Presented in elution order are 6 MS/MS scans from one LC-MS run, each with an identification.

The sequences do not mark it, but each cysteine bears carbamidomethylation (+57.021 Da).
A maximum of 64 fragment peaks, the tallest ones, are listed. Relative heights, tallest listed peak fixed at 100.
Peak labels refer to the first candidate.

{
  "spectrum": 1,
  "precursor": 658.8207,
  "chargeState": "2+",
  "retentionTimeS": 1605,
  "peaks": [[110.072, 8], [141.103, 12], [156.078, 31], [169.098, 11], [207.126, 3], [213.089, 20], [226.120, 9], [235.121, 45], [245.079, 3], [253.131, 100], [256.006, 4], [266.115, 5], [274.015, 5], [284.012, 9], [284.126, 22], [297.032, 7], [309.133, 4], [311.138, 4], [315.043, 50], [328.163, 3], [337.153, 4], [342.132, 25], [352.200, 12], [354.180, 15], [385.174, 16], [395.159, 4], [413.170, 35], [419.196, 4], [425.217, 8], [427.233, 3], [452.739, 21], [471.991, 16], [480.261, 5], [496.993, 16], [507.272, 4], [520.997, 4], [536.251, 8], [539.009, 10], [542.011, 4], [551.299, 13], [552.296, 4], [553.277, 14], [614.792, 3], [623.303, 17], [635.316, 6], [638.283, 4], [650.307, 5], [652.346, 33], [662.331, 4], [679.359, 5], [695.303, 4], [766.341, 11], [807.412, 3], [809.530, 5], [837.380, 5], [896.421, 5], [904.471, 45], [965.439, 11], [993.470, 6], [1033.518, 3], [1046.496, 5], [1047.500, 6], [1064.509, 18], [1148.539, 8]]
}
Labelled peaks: 156.08 y1 +H, 253.13 y2 +P, 352.20 y3 +V, 480.26 y4 +Q, 551.30 y5 +A, 679.36 y6 +Q, 807.41 y7 +Q, 904.47 y8 +P, 452.74 y8²⁺, 1033.52 y9 +E, 1148.54 y10 +D, 623.30 y11²⁺ +P, 169.10 b2 +AP, 284.13 b3 +D, 413.17 b4 +E, 638.28 b6 +PQ, 766.34 b7 +Q, 837.38 b8 +A, 965.44 b9 +Q, 1064.51 b10 +V, 235.12 y2-H2O, 662.33 y6-NH3, 614.79 y11-NH3²⁺, 266.12 b3-H2O, 395.16 b4-H2O, 1046.50 b10-H2O, 141.10 a2, 385.17 a4, 650.31 prec-NH3²⁺, 213.09 internal-PD, 226.12 internal-PQ, 245.08 internal-DE, 328.16 internal-QQA, 342.13 internal-PDE, 354.18 internal-PQQ, 425.22 internal-PQQA, 427.23 internal-QAQV, 553.28 internal-PQQAQ, 652.35 internal-PQQAQV, 695.30 internal-PDEPQQ, 110.07 imm H, 1047.50 b10-H2O 13C
Leading candidate: APDEPQQAQVPH - confident

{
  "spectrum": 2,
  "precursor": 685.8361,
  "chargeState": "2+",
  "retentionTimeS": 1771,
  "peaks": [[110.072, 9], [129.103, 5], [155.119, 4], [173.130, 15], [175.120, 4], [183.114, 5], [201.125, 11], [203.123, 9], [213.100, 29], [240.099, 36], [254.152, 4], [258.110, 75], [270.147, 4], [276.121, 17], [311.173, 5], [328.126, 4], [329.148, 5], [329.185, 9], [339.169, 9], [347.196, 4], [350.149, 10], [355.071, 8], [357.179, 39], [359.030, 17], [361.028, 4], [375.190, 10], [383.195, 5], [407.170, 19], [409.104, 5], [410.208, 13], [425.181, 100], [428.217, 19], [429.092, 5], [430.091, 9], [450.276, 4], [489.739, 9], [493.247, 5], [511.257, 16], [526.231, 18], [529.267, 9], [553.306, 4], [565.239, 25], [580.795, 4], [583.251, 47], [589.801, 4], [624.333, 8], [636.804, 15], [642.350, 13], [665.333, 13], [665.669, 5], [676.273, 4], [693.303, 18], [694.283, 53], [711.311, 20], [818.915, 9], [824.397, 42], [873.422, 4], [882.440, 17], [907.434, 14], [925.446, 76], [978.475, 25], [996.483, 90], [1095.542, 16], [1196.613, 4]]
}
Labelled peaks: 213.10 y2 +HG, 328.13 y3 +D, 425.18 y4 +P, 526.23 y5 +T, 583.25 y6 +G, 711.31 y7 +Q, 824.40 y8 +L, 925.45 y9 +T, 996.48 y10 +A, 1095.54 y11 +V, 276.12 b3 +SST, 375.19 b4 +V, 407.17 y4-H2O, 565.24 y6-H2O, 693.30 y7-H2O, 694.28 y7-NH3, 907.43 y9-H2O, 978.48 y10-H2O, 489.74 y10-H2O²⁺, 589.80 y12-H2O²⁺, 258.11 b3-H2O, 357.18 b4-H2O, 428.22 b5-H2O, 529.27 b6-H2O, 642.35 b7-H2O, 347.20 a4, 173.13 internal-TV-CO, 183.11 internal-TV-H2O, 201.13 internal-TV, 350.15 internal-PDH, 110.07 imm H
Leading candidate: SSTVATLQGTPDHG - confident

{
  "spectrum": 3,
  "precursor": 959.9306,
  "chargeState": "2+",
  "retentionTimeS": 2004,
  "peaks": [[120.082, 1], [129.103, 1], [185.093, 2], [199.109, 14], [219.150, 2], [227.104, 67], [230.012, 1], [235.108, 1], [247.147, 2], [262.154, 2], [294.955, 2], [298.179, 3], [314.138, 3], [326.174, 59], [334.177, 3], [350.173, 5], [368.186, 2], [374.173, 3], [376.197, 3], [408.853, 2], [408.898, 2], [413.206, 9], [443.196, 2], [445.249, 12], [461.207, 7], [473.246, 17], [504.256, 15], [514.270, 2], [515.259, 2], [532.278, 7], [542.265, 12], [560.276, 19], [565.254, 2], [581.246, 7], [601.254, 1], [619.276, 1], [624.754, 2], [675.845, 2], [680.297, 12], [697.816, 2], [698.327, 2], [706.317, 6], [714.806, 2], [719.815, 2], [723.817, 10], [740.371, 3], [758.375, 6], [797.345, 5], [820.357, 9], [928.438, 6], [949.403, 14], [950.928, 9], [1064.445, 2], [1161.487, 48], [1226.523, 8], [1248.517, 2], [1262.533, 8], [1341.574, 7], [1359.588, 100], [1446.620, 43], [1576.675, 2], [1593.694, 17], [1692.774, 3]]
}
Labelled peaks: 262.15 y2 +SR, 376.20 y3 +N, 504.26 y4 +Q, 706.32 y6 +SD, 820.36 y7 +N, 949.40 y8 +E, 1161.49 y10 +PD, 581.25 y10²⁺, 1262.53 y11 +T, 1359.59 y12 +P, 680.30 y12²⁺, 1446.62 y13 +S, 723.82 y13²⁺, 1593.69 y14 +F, 797.35 y14²⁺, 227.10 b2 +PE, 326.17 b3 +V, 473.25 b4 +F, 560.28 b5 +S, 758.38 b7 +PT, 1341.57 y12-H2O, 714.81 y13-H2O²⁺, 1576.68 y14-NH3, 542.27 b5-H2O, 740.37 b7-H2O, 199.11 a2, 298.18 a3, 445.25 a4, 532.28 a5, 950.93 prec-H2O²⁺, 185.09 internal-SP, 219.15 internal-VF-CO, 235.11 internal-FS, 247.15 internal-VF, 314.14 internal-TPD, 334.18 internal-VFS, 120.08 imm F
Leading candidate: PEVFSPTPDENSDQNSR - confident

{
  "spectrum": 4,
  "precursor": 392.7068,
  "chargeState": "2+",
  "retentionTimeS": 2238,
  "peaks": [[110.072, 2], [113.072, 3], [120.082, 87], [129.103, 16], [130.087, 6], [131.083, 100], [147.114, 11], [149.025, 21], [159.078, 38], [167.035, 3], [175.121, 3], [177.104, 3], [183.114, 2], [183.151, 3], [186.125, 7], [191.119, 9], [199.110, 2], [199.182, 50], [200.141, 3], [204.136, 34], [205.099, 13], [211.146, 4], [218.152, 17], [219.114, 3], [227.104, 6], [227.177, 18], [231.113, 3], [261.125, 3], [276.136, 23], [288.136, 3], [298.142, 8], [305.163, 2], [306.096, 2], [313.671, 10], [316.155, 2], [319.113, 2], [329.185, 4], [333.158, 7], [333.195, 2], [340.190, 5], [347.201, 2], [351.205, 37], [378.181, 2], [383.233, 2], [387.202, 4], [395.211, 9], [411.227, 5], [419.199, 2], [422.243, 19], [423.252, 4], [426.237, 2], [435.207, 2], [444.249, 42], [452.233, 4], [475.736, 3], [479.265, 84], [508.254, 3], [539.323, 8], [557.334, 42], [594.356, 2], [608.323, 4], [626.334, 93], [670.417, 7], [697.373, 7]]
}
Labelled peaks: 147.11 y1 +K, 204.14 y2 +G, 351.21 y3 +F, 422.24 y4 +A, 479.27 y5 +G, 626.33 y6 +F, 313.67 y6²⁺, 697.37 y7 +A, 159.08 b2 +SA, 129.10 y1-H2O, 130.09 y1-NH3, 186.13 y2-H2O, 333.20 y3-H2O, 288.14 b3-H2O, 131.08 a2, 177.10 internal-FG-CO, 191.12 internal-AF-CO, 205.10 internal-FG, 219.11 internal-AF, 276.14 internal-AFG, 333.16 internal-GAFG, 120.08 imm F
Leading candidate: SAFGAFGK - confident

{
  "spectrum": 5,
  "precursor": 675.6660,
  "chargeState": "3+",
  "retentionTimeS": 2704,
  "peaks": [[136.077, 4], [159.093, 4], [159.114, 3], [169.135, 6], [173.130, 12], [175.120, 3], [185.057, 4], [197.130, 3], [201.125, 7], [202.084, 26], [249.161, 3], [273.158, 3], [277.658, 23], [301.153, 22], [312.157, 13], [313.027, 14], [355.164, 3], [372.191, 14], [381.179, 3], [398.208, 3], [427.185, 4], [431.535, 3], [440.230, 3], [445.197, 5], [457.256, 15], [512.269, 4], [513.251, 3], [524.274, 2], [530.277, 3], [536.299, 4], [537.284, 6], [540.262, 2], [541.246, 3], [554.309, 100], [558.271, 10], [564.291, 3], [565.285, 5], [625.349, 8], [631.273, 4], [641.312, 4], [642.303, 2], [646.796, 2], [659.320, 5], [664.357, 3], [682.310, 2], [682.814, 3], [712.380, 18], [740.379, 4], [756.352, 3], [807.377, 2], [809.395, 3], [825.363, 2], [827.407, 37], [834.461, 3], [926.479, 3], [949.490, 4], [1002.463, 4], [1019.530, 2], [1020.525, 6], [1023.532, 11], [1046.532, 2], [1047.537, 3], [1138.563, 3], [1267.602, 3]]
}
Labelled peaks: 175.12 y1 +R, 457.26 y4 +PGQ, 554.31 y5 +P, 277.66 y5²⁺, 625.35 y6 +A, 712.38 y7 +S, 827.41 y8 +D, 926.48 y9 +V, 1023.53 y10 +P, 512.27 y10²⁺, 1138.56 y11 +D, 1267.60 y12 +E, 202.08 b2 +SN, 301.15 b3 +V, 372.19 b4 +A, 558.27 b5 +W, 659.32 b6 +T, 1002.46 b9 +VED, 440.23 y4-NH3, 537.28 y5-NH3, 809.40 y8-H2O, 185.06 b2-NH3, 355.16 b4-NH3, 540.26 b5-H2O, 541.25 b5-NH3, 641.31 b6-H2O, 740.38 b7-H2O, 273.16 a3, 530.28 a5, 169.14 internal-PV-CO, 173.13 internal-TV-CO, 197.13 internal-PV, 201.13 internal-TV, 312.16 internal-DPV, 427.19 internal-DPVD, 445.20 internal-TVED, 159.09 imm W
Leading candidate: SNVAWTVEDPVDSAPPGQR - confident

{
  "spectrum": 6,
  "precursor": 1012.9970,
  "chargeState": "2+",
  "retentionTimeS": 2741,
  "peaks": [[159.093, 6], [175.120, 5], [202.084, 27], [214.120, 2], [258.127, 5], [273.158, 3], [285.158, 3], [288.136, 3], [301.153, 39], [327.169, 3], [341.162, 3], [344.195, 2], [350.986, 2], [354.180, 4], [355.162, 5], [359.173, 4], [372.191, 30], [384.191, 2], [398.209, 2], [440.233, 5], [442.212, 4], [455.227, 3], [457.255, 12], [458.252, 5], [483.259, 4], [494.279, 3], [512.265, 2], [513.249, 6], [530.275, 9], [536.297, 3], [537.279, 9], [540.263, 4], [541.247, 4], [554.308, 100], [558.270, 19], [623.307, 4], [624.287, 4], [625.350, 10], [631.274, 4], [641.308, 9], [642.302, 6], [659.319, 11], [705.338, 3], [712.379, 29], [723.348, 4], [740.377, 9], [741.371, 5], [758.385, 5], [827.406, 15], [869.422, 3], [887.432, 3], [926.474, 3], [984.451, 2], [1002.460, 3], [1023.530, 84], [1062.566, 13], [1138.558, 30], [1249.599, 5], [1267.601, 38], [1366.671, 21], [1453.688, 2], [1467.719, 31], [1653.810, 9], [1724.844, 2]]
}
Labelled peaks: 175.12 y1 +R, 457.26 y4 +PGQ, 554.31 y5 +P, 625.35 y6 +A, 712.38 y7 +S, 827.41 y8 +D, 926.47 y9 +V, 1023.53 y10 +P, 512.27 y10²⁺, 1138.56 y11 +D, 1267.60 y12 +E, 1366.67 y13 +V, 1467.72 y14 +T, 1653.81 y15 +W, 1724.84 y16 +A, 202.08 b2 +SN, 301.15 b3 +V, 372.19 b4 +A, 558.27 b5 +W, 659.32 b6 +T, 758.39 b7 +V, 887.43 b8 +E, 1002.46 b9 +D, 440.23 y4-NH3, 537.28 y5-NH3, 455.23 y9-NH3²⁺, 1249.60 y12-H2O, 354.18 b4-H2O, 355.16 b4-NH3, 540.26 b5-H2O, 541.25 b5-NH3, 641.31 b6-H2O, 740.38 b7-H2O, 869.42 b8-H2O, 984.45 b9-H2O, 273.16 a3, 344.20 a4, 530.28 a5, 214.12 internal-NV, 258.13 internal-AW, 285.16 internal-NVA, 288.14 internal-WT, 341.16 internal-AWT-H2O, 359.17 internal-AWT, 159.09 imm W
Leading candidate: SNVAWTVEDPVDSAPPGQR - confident

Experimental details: organism=Homo sapiens. Which fragmentation method? HCD.